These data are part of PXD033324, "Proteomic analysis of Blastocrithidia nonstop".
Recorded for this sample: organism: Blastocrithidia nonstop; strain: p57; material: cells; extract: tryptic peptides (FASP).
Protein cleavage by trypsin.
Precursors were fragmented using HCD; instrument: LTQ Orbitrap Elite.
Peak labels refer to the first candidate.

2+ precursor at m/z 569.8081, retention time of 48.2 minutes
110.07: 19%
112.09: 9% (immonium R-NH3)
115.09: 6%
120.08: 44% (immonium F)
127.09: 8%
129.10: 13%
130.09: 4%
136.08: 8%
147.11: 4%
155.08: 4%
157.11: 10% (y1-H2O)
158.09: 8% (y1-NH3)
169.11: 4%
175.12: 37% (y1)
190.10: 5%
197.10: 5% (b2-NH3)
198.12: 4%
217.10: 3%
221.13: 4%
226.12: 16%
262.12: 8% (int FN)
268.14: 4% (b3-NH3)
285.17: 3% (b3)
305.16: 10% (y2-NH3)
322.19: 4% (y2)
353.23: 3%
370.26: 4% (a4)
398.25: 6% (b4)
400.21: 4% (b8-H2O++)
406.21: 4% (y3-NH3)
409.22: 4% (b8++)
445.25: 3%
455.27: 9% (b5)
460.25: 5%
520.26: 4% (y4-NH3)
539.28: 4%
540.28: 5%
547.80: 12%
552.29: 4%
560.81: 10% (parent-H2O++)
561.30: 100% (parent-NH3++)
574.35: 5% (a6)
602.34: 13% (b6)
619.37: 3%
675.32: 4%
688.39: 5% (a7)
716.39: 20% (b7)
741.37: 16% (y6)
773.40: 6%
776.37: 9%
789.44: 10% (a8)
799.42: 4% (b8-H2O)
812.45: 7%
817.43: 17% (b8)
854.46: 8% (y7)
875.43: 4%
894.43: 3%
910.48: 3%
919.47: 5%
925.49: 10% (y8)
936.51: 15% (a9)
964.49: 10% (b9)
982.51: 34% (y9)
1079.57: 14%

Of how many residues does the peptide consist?
Residues: 10.

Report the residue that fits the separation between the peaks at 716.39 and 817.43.
They sit 101.04 apart, and that matches threonine (T) (residue mass 101.05).

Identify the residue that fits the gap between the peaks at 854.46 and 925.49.
The interval measures 71.03 and matches alanine (A), residue mass 71.04.

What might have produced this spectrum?
RGAIGFNTFR (99%)

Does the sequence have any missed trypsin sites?
Yes; the enzyme missed 1, after R1.

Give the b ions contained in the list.
b3, b4, b5, b6, b7, b8 and b9.

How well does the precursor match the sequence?
m/z calculated: 569.8094. Resulting error: -2.4 ppm.

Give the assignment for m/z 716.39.
mz=716.39; ion=b7; description=the first 7 residues (RGAIGFN), charge 1+